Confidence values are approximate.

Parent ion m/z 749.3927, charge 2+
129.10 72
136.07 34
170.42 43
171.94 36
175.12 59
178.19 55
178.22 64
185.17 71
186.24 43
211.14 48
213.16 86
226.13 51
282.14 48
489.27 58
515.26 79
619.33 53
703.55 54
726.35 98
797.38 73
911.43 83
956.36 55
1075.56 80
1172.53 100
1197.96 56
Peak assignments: 175.12: y1 | 515.26: y4 | 726.35: y6 | 797.38: y7 | 911.43: y8 | 213.16: b2 | 185.17: a2
Candidates, best first:
* VLINFNAPNPQDR (secure, 99%)
Formula: C66H104N20O20
Calculated monoisotopic mass: 1496.7736 Da
Share of listed intensity explained: 37%
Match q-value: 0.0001
Protein match: IQ motif and SEC7 domain-containing protein 1 (IQSEC1, Q6DN90)
Protein positions: 838-850
Measured neutral mass: 1496.771 Da
Residues the ladder does not order: V1-L2, I3-F5, P8-N9, P10-D12

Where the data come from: Organism: Homo sapiens. Sample details: material: retinal pigment epithelium, organelle-enriched fraction; clinical group: early AMD (Minnesota Grading System stage 2). Protease used: trypsin. Acquisition was done on Orbitrap Fusion Lumos.